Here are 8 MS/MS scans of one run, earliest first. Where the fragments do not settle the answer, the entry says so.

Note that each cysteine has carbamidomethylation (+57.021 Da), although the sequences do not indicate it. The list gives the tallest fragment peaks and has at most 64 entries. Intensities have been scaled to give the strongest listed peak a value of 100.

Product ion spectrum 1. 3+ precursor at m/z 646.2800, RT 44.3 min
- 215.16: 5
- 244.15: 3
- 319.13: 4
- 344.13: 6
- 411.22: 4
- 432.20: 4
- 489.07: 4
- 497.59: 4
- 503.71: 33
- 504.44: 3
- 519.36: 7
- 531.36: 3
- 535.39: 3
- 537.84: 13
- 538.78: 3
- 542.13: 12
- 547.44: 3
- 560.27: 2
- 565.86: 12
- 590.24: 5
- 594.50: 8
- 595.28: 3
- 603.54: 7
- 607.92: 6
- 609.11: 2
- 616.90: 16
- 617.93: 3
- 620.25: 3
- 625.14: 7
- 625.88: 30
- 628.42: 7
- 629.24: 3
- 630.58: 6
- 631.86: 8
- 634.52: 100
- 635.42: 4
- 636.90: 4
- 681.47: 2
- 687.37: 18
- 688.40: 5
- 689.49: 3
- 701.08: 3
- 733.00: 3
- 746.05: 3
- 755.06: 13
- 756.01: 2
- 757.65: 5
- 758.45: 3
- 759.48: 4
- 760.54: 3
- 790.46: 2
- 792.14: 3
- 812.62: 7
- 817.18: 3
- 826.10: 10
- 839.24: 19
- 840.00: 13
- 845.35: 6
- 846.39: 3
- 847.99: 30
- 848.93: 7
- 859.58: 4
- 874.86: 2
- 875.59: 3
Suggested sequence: none found

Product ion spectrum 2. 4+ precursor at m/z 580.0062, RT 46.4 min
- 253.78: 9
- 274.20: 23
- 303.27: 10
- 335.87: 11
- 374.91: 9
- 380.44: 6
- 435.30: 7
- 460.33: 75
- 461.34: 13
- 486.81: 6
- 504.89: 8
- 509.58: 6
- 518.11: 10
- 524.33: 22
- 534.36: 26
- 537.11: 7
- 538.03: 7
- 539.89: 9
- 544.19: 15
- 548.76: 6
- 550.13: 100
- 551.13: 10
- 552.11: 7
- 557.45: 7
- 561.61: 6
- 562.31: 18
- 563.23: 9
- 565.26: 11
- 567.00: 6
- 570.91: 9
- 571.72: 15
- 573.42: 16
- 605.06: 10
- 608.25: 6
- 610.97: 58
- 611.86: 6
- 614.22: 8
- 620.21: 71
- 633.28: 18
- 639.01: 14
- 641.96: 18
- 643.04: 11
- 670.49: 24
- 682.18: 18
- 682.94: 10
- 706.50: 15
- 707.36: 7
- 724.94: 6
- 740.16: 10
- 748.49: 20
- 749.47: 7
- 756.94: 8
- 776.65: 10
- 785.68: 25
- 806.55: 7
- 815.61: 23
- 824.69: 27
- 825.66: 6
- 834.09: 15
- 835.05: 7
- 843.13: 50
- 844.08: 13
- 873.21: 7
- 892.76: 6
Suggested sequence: YRDVVDGTEWESGDPLGEVR and a calcium ion in place of two protons (+37.947 Da), position not fixed by the fragments (prob. 0.90)
Protein match: Methyltransferase (Tb11.02.2710, Q385R2); Protein positions: 403-422
Identified fragments:
  274.20 y2
  460.33 y4
  573.42 y5
  670.49 y6
  335.87 y6(2+)
  548.76 y10(2+)
  641.96 y11(2+)
  706.50 y12(2+)
  756.94 y13(2+)
  843.13 y15(2+)
  435.30 b3
  534.36 b4
  748.49 b6
  374.91 b6(2+)
  824.69 b14(2+)
  785.68 y14(2+) or y7
  461.34 y4 iso1
  749.47 b6 iso1

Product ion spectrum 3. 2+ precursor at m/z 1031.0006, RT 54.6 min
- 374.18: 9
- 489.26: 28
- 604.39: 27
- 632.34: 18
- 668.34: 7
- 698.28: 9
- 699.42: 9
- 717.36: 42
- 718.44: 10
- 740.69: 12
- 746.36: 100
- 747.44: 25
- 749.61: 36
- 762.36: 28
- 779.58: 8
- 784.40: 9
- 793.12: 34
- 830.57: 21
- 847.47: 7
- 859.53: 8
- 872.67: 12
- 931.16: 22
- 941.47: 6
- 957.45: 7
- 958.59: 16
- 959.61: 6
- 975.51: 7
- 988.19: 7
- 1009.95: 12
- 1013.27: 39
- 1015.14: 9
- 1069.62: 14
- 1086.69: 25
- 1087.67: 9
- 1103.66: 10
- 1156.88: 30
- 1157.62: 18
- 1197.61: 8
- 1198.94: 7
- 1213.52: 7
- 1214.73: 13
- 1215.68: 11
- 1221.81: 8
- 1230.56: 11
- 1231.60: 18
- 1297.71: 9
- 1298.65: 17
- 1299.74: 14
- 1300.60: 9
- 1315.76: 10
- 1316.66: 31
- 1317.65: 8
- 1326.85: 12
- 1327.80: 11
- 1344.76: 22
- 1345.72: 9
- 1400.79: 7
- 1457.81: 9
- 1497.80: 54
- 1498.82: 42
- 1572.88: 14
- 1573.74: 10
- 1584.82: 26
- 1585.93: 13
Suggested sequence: EAFESPWQQQILDN(+0.98)QVK (prob. 0.90) or EAFESPWQQQILDNQ(+0.98)VK (prob. 0.10)
The fragments leave the site open.
PTMs: deamidation on N14; Calculated mass: 2059.9851 Da; Protein match: Uncharacterized protein (Tb08.26N11.330, Q581Z4); Protein positions: 129-145
Identified fragments for the leading candidate:
  374.18 y3
  489.26 y4
  604.39 y5
  717.36 y6
  830.57 y7
  958.59 y8
  1086.69 y9
  1214.73 y10
  1400.79 y11
  1497.80 y12
  749.61 y12(2+)
  1584.82 y13
  793.12 y13(2+)
  931.16 y15(2+)
  847.47 b7
  975.51 b8
  1103.66 b9
  1231.60 b10
  1344.76 b11
  1457.81 b12
  1572.88 b13
  699.42 y6-H2O
  941.47 y8-NH3
  1069.62 y9-NH3
  957.45 b8-H2O
  1213.52 b10-H2O
  1316.66 a11
  718.44 y6 iso1
  959.61 y8 iso1
  1087.67 y9 iso1
  1215.68 y10 iso1
  1345.72 b11 iso1
  1498.82 y12 iso1
  1573.74 b13 iso1
  1585.93 y13 iso1

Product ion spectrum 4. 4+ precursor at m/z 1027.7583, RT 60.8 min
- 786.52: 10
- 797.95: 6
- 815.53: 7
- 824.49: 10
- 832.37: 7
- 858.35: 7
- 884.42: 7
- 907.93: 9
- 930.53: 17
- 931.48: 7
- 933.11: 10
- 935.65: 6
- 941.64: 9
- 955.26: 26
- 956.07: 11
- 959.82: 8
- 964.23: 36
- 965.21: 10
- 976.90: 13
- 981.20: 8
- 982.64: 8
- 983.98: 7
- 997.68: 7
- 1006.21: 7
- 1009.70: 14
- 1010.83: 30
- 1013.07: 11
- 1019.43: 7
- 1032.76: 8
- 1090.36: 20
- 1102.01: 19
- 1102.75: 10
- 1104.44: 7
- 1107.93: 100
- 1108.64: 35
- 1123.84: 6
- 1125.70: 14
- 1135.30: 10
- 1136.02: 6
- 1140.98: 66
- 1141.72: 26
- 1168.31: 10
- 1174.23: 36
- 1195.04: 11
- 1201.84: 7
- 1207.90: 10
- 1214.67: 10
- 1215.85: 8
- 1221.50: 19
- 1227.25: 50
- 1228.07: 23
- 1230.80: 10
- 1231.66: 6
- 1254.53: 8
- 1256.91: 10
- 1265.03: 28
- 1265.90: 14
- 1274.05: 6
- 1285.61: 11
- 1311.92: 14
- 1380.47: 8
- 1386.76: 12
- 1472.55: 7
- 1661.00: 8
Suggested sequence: GEQLCVVPESHILHGEIADSVLQHATAGGNFTSYAELR isolated at M+2 (prob. 0.75)
Identified fragments:
  1214.67 y11
  1285.61 y12
  1386.76 y13
  797.95 y15(2+)
  1104.44 y21(2+)
  1254.53 y24(2+)
  1661.00 y31(2+)
  1107.93 y31(3+)
  1140.98 y32(3+)
  1227.25 y34(3+)
  786.52 b7
  1136.02 b21(2+)
  1256.91 b23(2+)
  1230.80 b35(3+)
  1215.85 y11 iso1

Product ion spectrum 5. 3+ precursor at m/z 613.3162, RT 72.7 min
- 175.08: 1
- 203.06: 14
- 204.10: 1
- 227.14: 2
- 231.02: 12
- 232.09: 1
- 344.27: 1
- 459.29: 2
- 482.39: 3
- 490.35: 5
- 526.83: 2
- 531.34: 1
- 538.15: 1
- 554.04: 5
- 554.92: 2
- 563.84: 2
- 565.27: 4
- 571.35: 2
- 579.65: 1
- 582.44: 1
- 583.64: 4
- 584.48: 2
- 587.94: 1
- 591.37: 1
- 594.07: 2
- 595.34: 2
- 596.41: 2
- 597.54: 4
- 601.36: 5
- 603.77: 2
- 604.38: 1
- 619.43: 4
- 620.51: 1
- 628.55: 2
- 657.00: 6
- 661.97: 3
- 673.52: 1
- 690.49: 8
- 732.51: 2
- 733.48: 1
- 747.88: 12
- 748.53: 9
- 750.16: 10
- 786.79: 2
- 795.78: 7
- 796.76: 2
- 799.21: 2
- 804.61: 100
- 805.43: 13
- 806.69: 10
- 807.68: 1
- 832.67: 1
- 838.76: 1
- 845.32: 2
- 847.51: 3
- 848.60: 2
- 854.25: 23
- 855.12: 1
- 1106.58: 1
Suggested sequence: none found

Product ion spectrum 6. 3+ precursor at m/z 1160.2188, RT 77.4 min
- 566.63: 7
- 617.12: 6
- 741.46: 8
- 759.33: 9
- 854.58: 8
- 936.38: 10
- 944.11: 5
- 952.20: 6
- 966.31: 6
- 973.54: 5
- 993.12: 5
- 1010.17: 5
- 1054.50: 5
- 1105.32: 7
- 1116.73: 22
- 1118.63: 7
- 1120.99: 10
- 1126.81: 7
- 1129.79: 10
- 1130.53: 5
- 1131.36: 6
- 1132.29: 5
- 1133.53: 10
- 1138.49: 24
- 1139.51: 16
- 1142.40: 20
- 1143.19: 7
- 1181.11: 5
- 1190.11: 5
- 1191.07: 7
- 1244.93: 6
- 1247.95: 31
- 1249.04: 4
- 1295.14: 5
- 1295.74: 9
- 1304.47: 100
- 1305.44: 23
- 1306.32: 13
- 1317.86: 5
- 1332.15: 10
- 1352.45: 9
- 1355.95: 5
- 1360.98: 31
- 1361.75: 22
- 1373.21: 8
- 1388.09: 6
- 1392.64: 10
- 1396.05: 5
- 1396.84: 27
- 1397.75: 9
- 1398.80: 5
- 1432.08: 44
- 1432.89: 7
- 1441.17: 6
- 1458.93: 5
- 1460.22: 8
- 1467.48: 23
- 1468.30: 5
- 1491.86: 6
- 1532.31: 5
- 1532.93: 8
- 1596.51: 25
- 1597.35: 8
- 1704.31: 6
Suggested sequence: TWEEAAAILDCTVEELQQCN(+0.98)GHAALTYQKK (prob. 0.80)
Identified fragments:
  1116.73 y10
  1010.17 y17(2+)
  1190.11 y20(2+)
  1247.95 y21(2+)
  1304.47 y22(2+)
  1360.98 y23(2+)
  1432.08 y25(2+)
  1467.48 y26(2+)
  1596.51 y28(2+)
  1126.81 y29(3+)
  759.33 b7
  741.46 b7-H2O
  854.58 b8-H2O

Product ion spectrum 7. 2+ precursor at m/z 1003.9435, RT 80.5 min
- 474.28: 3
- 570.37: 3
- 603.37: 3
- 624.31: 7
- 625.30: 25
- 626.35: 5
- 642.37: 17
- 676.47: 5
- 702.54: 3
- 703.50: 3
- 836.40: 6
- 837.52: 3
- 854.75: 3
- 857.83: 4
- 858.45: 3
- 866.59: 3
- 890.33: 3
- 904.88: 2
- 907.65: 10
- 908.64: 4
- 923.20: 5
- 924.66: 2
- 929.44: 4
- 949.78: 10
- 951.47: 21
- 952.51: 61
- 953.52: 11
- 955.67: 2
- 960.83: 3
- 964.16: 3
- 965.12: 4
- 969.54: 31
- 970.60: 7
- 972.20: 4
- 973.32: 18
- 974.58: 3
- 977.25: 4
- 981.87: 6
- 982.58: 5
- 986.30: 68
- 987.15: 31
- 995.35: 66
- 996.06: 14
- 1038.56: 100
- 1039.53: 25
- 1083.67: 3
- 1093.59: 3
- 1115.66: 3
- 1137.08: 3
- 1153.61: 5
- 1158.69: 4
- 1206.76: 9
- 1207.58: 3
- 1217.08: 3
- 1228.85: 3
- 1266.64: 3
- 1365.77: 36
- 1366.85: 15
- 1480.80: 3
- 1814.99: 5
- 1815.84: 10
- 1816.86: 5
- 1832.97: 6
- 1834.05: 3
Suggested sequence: QFQTDVIDMACAMLGER and a sodium ion in place of a proton (+21.982 Da), position not fixed by the fragments (prob. 0.90)
Protein match: KOW domain-containing protein (Tb03.30P12.320, Q57ZE0); Protein positions: 321-337
Identified fragments:
  474.28 y4
  676.47 y6
  907.65 y8
  1038.56 y9
  1266.64 y11
  1365.77 y12
  866.59 y15(2+)
  642.37 b5
  969.54 b8
  1832.97 b16
  624.31 b5-H2O
  625.30 b5-NH3
  951.47 b8-H2O
  952.51 b8-NH3
  1083.67 b9-NH3
  1814.99 b16-H2O
  1815.84 b16-NH3
  995.35 precursor-H2O(2+)
  626.35 b5-NH3 iso1
  908.64 y8 iso1
  953.52 b8-NH3 iso1
  970.60 b8 iso1
  1039.53 y9 iso1
  1366.85 y12 iso1
  1816.86 b16-NH3 iso1
  1834.05 b16 iso1

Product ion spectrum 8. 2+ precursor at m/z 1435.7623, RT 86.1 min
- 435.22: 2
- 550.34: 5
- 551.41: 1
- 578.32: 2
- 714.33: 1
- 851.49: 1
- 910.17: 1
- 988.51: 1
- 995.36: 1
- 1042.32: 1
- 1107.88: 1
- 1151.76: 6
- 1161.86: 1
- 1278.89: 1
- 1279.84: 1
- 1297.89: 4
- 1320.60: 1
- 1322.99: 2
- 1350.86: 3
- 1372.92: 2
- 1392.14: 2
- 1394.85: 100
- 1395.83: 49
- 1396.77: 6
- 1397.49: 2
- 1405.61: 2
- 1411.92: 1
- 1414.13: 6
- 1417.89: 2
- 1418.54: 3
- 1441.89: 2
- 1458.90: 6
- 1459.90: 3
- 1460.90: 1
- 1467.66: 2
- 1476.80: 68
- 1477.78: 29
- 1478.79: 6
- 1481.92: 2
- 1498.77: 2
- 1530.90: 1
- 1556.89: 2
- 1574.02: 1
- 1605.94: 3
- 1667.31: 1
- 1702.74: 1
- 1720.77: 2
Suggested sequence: TIIHLLPLVEQDPGTNMVLVDDIFR plus a sodium ion in place of a proton (+21.982 Da), site not determined (prob. 0.40)
Identified fragments:
  550.34 y4
  1476.80 y13
  1151.76 b10
  1394.85 b12
  1458.90 y13-H2O
  1530.90 b14-H2O
  551.41 y4 iso1
  1395.83 b12 iso1
  1459.90 y13-H2O iso1
  1477.78 y13 iso1

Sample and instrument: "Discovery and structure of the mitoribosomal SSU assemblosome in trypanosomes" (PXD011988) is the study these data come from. The sample under study is from Trypanosoma brucei brucei TREU927. Proteolysis was carried out with trypsin. Instrument: LTQ Orbitrap Elite. Expect fragment mass errors of up to 0.5 m/z.